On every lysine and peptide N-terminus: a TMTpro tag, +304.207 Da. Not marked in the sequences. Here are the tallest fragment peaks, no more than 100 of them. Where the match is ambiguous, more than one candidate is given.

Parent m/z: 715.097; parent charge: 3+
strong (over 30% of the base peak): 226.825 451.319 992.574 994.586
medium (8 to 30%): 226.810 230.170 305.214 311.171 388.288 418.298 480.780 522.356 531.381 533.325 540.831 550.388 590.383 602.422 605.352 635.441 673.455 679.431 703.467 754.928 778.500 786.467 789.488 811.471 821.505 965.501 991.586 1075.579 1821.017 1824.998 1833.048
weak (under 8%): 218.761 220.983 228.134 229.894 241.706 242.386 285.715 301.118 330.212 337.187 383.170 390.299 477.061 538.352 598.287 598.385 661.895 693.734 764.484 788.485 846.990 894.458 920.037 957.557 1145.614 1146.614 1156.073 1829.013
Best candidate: LDKDELGEIAK, probability 99%
Mods: only the fixed ones | Formula: C77[13C]21H166N16[15N]6O29 | Calculated monoisotopic mass: 2142.2718 Da | Matched intensity: 31% | Bond coverage: 9 of 10 | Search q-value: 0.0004
Annotation: y1 451.319 | y2 522.356 | y3 635.441 | y4 764.484 | y5 821.505 | b1 418.298 | b2 533.325 | b4²⁺ 540.831 | b5²⁺ 605.352 | b6²⁺ 661.895 | b8²⁺ 754.928 | b9²⁺ 811.471 | b10²⁺ 846.990 | a1 390.299 | cleaved tag 305.214

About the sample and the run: The proteins underwent trypsin digestion. The peptides were measured on Orbitrap Fusion Lumos.